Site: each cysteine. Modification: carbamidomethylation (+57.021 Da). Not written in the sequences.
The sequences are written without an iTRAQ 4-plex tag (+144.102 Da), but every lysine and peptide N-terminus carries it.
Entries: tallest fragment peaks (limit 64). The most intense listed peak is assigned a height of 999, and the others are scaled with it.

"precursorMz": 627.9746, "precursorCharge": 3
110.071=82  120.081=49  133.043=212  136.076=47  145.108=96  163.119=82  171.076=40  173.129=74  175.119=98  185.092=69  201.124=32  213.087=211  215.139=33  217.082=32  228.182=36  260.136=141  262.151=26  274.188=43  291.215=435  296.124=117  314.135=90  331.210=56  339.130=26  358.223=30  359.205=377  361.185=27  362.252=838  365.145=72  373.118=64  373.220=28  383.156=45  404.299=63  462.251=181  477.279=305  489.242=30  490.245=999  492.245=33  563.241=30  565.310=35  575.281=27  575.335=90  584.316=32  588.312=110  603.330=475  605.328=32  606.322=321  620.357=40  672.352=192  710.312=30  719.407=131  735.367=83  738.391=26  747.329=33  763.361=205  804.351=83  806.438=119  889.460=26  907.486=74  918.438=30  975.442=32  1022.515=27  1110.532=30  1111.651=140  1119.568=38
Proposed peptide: DVMICPDTSLEDAK
ID confidence: very strong
Calculated monoisotopic mass: 1880.9103 Da
Error: -4.4 ppm
Cleavages seen: 13 of 13
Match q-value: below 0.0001
Order not shown by the fragments: none
Peak labels:
133.043 imm(C(cam))
145.108 intact tag
173.129 int(SL-CO)
185.092 int(PD-CO)
201.124 int(SL)
213.087 int(PD)
217.082 int(DT)
260.136 b1
274.188 y1-NH3
291.215 y1
296.124 int(PDT-H2O)
314.135 int(PDT)
331.210 a2
359.205 b2
362.252 y2
373.118 int(CPD)
462.251 a3
477.279 y3
490.245 b3
575.335 a4
588.312 y4-H2O
603.330 b4
606.322 y4
719.407 y5
735.367 a5
763.361 b5
806.438 y6
907.486 y7
975.442 b7
1022.515 y8
1119.568 y9

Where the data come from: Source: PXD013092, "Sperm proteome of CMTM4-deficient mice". The specimen is from Mus musculus. Experimental condition: material: sperm; itraq mix: Cmtm4 knockout and wild type. The digest was prepared with trypsin. Note that the instrument was Q Exactive.